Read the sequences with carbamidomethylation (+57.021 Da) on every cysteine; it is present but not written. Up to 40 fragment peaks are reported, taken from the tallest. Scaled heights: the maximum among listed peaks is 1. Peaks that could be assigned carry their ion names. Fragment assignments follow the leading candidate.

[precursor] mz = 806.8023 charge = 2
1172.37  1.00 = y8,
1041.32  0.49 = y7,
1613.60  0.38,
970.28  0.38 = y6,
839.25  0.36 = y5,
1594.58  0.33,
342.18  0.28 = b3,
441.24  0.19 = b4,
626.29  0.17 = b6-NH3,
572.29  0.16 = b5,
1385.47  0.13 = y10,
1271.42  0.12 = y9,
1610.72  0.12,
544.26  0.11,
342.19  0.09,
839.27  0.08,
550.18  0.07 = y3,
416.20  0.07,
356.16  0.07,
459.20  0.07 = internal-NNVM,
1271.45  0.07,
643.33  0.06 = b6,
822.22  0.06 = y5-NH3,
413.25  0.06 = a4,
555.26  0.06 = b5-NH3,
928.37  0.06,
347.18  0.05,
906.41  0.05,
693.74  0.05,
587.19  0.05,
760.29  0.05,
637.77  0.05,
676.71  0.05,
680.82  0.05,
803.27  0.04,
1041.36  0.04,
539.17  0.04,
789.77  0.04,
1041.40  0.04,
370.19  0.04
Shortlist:
  INNVMAMCEY[Phospho]CK: confident
Formula: C62H102N17O23PS4; Calculated monoisotopic mass: 1611.5955 Da; Precursor error: -3.4 ppm; Bond coverage: 7 of 11; Protein: Zinc finger MYM-type protein 4 (ZMYM4, Q5VZL5); Order taken from the database: I1-N2, C8-E9, Y10-K12

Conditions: Biological source: Homo sapiens. Conditions of this sample: strain: HEK293T; material: cell lysate; extract: TiO2 phosphopeptide enrichment. enzyme=trypsin.